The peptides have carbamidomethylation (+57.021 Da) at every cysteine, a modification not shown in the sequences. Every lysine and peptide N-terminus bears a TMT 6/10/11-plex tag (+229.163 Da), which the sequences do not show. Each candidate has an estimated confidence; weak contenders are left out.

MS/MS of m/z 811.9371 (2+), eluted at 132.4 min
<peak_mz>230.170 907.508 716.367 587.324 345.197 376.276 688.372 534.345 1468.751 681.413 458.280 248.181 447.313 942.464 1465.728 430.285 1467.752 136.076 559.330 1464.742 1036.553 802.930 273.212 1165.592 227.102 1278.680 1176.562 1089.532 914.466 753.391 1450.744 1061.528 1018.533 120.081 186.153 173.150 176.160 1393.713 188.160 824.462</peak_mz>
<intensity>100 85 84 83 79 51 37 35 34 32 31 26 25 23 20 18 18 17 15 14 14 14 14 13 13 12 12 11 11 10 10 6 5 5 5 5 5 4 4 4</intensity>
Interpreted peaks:
- y1, 376.276
- y2, 447.313
- y3, 534.345
- y4, 681.413
- y6, 907.508
- y7, 1036.553
- y8, 1165.592
- y9, 1278.680
- b1, 345.197
- b2, 458.280
- b3, 587.324
- b4, 716.367
- b6, 942.464
- b7, 1089.532
- b8, 1176.562
- y7-H2O, 1018.533
- a2, 430.285
- a3, 559.330
- a4, 688.372
- a6, 914.466
- precursor-H2O++, 802.930
- internal EP, 227.102
- immonium F, 120.081
- whole tag, 230.170
Likeliest peptide: DLQ[Deamidated]EPEFSAK
Confidence: 99%
Mods: deamidation on Q3 | Monoisotopic mass: 1621.8605 Da | Precursor mass error: -0.5 ppm | Share of listed intensity explained: 80% | Bond coverage: 8 of 9 | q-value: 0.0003 | Protein: Histamine N-methyltransferase (HNMT, P50135) | Position in protein: 265-274 | Species: Homo sapiens | Residues whose order the peaks leave open: P5-E6

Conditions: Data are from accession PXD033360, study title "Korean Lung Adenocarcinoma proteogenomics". Taxon: Homo sapiens. The sample: material: lung tissue; clinical group: never-smoker lung adenocarcinoma without EGFR or ALK alteration; extract: tryptic peptides, high-pH reversed-phase fraction, global proteome; fraction: 10. The protease used was trypsin. Instrument: Q Exactive (fragmentation by HCD).